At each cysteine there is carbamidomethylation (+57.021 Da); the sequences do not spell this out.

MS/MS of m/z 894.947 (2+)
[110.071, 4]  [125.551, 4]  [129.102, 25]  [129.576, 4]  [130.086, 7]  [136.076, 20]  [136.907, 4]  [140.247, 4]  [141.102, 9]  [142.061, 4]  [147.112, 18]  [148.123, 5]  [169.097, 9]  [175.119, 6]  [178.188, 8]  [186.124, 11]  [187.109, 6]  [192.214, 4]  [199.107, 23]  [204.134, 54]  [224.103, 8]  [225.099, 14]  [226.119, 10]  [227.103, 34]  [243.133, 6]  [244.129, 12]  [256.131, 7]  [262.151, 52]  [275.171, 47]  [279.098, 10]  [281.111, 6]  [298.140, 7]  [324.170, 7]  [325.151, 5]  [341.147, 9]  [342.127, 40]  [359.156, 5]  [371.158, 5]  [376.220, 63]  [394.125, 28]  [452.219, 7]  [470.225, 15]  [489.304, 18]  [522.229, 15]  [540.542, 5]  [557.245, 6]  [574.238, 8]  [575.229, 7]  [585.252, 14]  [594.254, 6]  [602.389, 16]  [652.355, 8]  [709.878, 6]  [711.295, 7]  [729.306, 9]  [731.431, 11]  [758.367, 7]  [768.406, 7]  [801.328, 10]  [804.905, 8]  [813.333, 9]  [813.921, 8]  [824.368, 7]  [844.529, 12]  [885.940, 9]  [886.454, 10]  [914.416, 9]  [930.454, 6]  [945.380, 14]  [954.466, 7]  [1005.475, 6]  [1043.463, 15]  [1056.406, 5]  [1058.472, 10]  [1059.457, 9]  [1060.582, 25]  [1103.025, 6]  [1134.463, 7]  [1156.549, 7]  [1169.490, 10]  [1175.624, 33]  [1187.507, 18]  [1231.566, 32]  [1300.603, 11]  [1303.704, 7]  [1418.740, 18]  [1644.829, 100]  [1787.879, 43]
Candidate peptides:
1. GSPEDKDSEIELLTAGK, almost certain, 99%
PTMs: none | Molecular formula: C75H125N19O31 | Cleavages seen: 13 of 16 | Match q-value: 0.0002 | Observed mass: 1787.879 Da
Assigned peaks: y1-H2O 129.102, y1-NH3 130.086, y1 147.112, y2-H2O 186.124, y2-NH3 187.109, int(PE-CO) 199.107, y2 204.134, b3-H2O 224.103, int(PE) 227.103, int(EI) 243.133, int(DK) 244.129, y3 275.171, int(PED) 342.127, int(DKD) 359.156, b4 371.158, y4 376.220, int(PEDK) 470.225, y5 489.304, b11-H2O++ 585.252, b11++ 594.254, y6 602.389, y12++ 652.355, y13++ 709.878, b7-H2O 711.295, b7 729.306, y7 731.431, y15-H2O++ 813.921, y8 844.529, precursor-H2O++ 885.940, b9 945.380, b10 1058.472, y10 1060.582, b11-H2O 1169.490, y11 1175.624, b11 1187.507, b12 1300.603, y12 1303.704, y13 1418.740, y15 1644.829

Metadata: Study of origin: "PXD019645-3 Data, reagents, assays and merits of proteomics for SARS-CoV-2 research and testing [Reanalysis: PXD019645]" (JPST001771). Sample details: material: cells. Protease used: trypsin. The experiment used Orbitrap Fusion Lumos as its mass spectrometer.